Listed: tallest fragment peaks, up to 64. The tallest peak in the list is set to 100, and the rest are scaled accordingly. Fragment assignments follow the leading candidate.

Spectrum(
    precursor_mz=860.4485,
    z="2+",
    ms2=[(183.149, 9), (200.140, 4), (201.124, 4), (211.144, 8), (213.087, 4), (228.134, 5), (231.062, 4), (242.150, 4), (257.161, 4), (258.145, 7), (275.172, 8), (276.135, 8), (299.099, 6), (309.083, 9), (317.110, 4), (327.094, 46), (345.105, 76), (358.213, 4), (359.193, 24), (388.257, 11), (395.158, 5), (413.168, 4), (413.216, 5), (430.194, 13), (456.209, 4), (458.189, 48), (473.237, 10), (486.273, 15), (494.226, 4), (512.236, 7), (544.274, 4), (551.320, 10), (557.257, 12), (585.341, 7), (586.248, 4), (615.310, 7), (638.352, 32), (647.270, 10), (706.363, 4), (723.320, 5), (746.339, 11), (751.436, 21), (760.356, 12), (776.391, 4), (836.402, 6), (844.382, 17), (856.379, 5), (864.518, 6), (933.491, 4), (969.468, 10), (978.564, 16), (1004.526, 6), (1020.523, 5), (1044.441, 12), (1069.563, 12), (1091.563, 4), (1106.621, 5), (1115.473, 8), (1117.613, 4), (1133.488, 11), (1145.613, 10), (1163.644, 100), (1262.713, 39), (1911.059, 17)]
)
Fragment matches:
y2 +QK: 275.17
y3 +L: 388.26
y4 +Y: 551.32
y5 +S: 638.35
y6 +I: 751.44
y7 +I: 864.52
y8 +N: 978.56
y9 +Q: 1106.62
y10 +G: 1163.64
y11 +V: 1262.71
b2 +[Formyl]-DS: 231.06
b3 +N: 345.11
b4 +L: 458.19
b5 +V: 557.26
b8 +GQN: 856.38
b9 +I: 969.47
y2-H2O: 257.16
y2-NH3: 258.15
b3-H2O: 327.09
a3: 317.11
a4: 430.19
int(NL-CO): 200.14
int(IS): 201.12
int(NL): 228.13
int(LQ): 242.15
int(GQNI): 413.22
Assignment: [Formyl]-DSNLVGQNIISYLQK 90%
PTMs: formylation on the N-terminus; Formula: C75H122N20O26; Precursor mass error: -0.9 ppm; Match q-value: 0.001; Protein: Coatomer subunit alpha (COP1, P53622); Location: 621-635; Taxon: Saccharomyces cerevisiae; Neutral mass: 1718.882 Da

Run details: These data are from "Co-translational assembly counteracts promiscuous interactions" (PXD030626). This sample is of Saccharomyces cerevisiae origin. Conditions of this sample: material: affinity pull-down eluate. The digesting enzyme was trypsin. The mass spectrometer was Orbitrap Fusion Lumos. Charge deconvolution was applied to those fragments whose charge was readable.